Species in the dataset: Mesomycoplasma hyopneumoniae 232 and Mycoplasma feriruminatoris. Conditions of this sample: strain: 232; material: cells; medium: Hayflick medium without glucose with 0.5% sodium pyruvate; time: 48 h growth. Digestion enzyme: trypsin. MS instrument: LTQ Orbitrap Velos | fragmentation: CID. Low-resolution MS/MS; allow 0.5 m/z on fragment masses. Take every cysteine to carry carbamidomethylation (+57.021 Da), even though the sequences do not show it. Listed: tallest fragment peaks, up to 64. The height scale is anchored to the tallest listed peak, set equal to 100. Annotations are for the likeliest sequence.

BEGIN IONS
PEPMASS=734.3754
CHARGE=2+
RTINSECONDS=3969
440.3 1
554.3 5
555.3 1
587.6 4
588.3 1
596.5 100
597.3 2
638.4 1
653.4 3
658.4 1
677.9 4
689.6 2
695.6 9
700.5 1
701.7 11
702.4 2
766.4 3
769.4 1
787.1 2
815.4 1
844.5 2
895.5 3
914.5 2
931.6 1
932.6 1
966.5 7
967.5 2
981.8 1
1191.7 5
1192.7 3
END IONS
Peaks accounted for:
554.3,y4
653.4,y5 +V
766.4,y6 +L
895.5,y7 +E
966.5,y8 +A
1191.7,y10 +PQ
596.5,y10(2+)
677.9,y11(2+) +Y
914.5,b8
967.5,y8 iso1
1192.7,y10 iso1
Suggested sequence: IYPQAELVTYDR, probability 99%
Modifications: none
Elemental formula: C67H102N16O21
Monoisotopic mass: 1466.7405 Da
Precursor mass error: -2.9 ppm
Cleavages seen: 7 of 11
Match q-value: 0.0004
Protein: NADH oxidase (NOxase) (nox, Q601A3)
Protein's organism: Mesomycoplasma hyopneumoniae
Precursor neutral mass: 1466.736 Da